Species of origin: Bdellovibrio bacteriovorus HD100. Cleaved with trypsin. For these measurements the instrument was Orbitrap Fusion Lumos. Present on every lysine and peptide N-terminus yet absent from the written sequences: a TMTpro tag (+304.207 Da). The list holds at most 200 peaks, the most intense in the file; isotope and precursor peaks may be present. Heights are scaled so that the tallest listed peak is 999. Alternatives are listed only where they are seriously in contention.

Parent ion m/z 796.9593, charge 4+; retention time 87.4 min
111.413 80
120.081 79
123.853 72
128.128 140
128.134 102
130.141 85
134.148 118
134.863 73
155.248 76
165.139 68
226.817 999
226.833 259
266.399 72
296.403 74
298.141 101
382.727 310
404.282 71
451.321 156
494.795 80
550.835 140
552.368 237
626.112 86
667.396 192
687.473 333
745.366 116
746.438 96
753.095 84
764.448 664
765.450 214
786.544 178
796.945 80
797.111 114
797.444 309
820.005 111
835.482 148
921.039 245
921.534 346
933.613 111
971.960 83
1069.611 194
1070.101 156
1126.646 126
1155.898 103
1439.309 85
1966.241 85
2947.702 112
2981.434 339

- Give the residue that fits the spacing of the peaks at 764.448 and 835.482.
  The peaks are 71.034 apart, matching alanine (A) with residue mass 71.037.

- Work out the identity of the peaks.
  y1 at 451.321 | y2 at 552.368 | y3 at 667.396 | y4 at 764.448 | y4^2 at 382.727 | y5 at 835.482 | b1 at 404.282 | b4 at 687.473 | b5 at 786.544 | b6 at 933.613 | b10^2 at 820.005 | b12^2 at 921.039 | b15^2 at 1069.611 | y4-H2O at 746.438 | int PAE at 298.141 | imm. F at 120.081 | reporter ion at 128.128 | reporter ion at 128.134 | reporter ion at 130.141 | reporter ion at 134.148 | y4+i at 765.450 | b12^2+i at 921.534

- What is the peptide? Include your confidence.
  VIGIVFSDAKDSPAELVAPDTK
Estimated probability: 0.99